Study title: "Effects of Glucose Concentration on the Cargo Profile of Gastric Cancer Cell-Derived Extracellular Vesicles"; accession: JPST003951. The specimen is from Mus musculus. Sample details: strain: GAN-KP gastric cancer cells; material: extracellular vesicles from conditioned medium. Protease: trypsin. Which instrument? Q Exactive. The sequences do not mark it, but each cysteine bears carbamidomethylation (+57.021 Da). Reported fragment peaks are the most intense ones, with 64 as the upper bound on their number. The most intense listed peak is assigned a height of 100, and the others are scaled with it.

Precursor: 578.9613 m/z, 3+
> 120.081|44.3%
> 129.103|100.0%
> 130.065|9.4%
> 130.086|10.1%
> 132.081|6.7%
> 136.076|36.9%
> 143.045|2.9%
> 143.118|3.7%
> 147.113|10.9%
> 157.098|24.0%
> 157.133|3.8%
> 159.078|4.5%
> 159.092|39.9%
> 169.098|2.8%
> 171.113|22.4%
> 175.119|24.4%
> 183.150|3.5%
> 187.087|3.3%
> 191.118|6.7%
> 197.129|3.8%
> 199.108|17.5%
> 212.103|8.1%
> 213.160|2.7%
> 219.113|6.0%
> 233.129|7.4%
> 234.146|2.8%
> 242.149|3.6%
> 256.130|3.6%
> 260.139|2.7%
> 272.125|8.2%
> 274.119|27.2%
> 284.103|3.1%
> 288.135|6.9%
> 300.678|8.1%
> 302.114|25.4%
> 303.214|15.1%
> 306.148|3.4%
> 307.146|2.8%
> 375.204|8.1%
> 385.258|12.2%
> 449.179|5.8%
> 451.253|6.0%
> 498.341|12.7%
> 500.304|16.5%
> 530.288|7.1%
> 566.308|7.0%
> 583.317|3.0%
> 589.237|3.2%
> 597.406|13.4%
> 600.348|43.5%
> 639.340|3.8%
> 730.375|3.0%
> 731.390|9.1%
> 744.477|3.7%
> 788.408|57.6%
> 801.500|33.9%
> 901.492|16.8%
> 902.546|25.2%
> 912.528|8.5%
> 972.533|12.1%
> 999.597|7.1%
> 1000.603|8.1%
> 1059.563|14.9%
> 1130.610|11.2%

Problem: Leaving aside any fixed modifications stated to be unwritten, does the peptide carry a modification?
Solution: Negative.

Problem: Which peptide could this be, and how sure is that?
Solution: GVDWFASAIGMPAEKR (prob. 99%)

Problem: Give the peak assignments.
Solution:
mz,ion
175.119,y1
303.214,y2
600.348,y5
300.678,y5++
731.390,y6
788.408,y7
901.492,y8
451.253,y8++
972.533,y9
1059.563,y10
530.288,y10++
1130.610,y11
639.340,y12++
157.098,b2
272.125,b3
583.317,y5-NH3
129.103,a2
143.118,internal IG-CO
159.078,internal AS
169.098,internal PA
171.113,internal IG
191.118,internal FA-CO
219.113,internal FA
242.149,internal AIG
274.119,internal DW-CO
288.135,internal FAS-H2O
302.114,internal DW
306.148,internal FAS
120.081,imm(F)
159.092,imm(W)

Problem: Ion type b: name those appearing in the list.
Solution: b2 and b3.

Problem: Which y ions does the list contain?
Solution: y1, y2, y5, y6, y7, y8, y9, y10, y11 and y12.

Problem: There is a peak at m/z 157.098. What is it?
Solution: The signal at m/z 157.098 corresponds to b2, namely the first 2 residues (GV), charge 1+.